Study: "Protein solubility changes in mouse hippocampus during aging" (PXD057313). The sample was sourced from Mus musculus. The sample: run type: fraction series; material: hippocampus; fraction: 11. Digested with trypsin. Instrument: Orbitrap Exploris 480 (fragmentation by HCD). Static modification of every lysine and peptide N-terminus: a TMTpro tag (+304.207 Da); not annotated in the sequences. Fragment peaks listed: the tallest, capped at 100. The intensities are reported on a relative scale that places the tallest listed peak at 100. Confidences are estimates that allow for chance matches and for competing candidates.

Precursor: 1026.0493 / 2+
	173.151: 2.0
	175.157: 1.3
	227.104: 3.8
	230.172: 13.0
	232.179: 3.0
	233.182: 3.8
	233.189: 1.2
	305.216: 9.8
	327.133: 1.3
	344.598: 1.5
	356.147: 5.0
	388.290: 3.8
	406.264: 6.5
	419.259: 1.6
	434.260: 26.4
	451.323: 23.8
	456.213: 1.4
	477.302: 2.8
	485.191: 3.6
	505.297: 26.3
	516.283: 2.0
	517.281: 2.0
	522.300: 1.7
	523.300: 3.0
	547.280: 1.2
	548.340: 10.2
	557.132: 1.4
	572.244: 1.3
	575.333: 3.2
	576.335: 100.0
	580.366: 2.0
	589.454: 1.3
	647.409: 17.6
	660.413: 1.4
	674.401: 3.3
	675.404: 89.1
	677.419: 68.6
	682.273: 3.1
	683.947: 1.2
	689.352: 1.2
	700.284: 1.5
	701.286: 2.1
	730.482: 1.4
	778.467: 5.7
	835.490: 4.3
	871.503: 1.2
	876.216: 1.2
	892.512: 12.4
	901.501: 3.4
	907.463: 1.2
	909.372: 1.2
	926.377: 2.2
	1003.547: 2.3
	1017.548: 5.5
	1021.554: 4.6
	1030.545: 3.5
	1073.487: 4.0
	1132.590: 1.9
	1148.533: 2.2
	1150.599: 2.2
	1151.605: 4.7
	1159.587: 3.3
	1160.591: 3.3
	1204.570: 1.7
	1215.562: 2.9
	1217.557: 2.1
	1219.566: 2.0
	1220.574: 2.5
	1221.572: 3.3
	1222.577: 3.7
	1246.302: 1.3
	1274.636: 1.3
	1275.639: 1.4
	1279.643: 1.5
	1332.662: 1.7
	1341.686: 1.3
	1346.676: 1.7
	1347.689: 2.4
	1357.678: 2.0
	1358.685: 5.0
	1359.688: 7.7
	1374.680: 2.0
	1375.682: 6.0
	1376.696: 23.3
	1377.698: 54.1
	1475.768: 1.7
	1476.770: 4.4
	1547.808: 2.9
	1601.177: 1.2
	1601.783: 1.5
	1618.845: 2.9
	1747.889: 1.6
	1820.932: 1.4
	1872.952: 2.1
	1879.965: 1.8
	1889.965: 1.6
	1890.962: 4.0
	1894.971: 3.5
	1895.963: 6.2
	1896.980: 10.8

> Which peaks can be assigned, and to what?
451.32 is y1 | 580.37 is y2 | 677.42 is y3 | 778.47 is y4 | 835.49 is y5 | 892.51 is y6 | 1021.55 is y7 | 1150.60 is y8 | 1279.64 is y9 | 1376.70 is y10 | 1475.77 is y11 | 434.26 is b1 | 505.30 is b2 | 576.34 is b3 | 675.40 is b4 | 901.50 is b6 | 1030.55 is b7 | 1159.59 is b8 | 1374.68 is b11 | 1003.55 is y7-H2O | 1132.59 is y8-H2O | 1358.69 is y10-H2O | 406.26 is a1 | 477.30 is a2 | 548.34 is a3 | 647.41 is a4 | 1346.68 is a11 | 227.10 is internal PE | 356.15 is internal PEE | 485.19 is internal PEEE | 305.22 is cleaved tag | 1160.59 is b8 13C | 1347.69 is a11 13C | 1359.69 is y10-H2O 13C

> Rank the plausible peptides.
EAAVPEEEGGTPEK [near certain]

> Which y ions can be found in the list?
y1, y2, y3, y4, y5, y6, y7, y8, y9, y10 and y11.